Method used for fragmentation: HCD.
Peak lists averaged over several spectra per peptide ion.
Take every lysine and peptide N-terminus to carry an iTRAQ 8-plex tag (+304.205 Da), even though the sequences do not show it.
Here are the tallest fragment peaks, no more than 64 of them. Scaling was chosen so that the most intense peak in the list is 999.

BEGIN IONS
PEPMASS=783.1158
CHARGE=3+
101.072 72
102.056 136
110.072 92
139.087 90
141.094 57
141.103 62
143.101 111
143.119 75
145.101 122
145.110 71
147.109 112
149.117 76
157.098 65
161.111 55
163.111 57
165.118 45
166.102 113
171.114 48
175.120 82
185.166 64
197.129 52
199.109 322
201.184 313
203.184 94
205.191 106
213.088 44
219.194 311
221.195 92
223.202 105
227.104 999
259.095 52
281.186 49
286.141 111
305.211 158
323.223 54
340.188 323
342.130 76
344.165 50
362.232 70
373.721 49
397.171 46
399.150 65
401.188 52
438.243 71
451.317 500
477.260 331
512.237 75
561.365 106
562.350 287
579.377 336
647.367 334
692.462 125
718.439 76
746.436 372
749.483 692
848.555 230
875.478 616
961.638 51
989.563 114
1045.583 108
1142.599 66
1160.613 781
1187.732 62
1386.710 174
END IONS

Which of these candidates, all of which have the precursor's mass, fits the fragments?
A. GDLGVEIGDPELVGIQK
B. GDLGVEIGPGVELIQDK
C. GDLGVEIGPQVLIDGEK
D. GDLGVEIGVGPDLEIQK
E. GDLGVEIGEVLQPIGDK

Answer: A
Matched b and y ions stand at 15 for A, 8 for B, 8 for C, 9 for D and 7 for E.

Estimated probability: 99%
Peaks accounted for:
m/z 101.072: immonium Q
m/z 102.056: immonium E
m/z 143.119: internal LG-CO
m/z 157.098: internal GV
m/z 171.114: internal LG
m/z 199.109: internal PE-CO
m/z 213.088: internal DP
m/z 227.104: internal PE
m/z 286.141: internal DLG
m/z 305.211: whole tag
m/z 340.188: internal PEL
m/z 342.130: internal DPE
m/z 362.232: b1+
m/z 399.150: internal GDPE
m/z 451.317: y1+
m/z 477.260: b2+
m/z 561.365: y2-H2O+
m/z 562.350: a3+
m/z 579.377: y2+
m/z 647.367: b4+
m/z 692.462: y3+
m/z 718.439: a5+
m/z 746.436: b5+
m/z 749.483: y4+
m/z 848.555: y5+
m/z 875.478: b6+
m/z 961.638: y6+
m/z 1045.583: b8+
m/z 1142.599: b9-H2O+
m/z 1160.613: b9+
m/z 1187.732: y8+
m/z 1386.710: b11+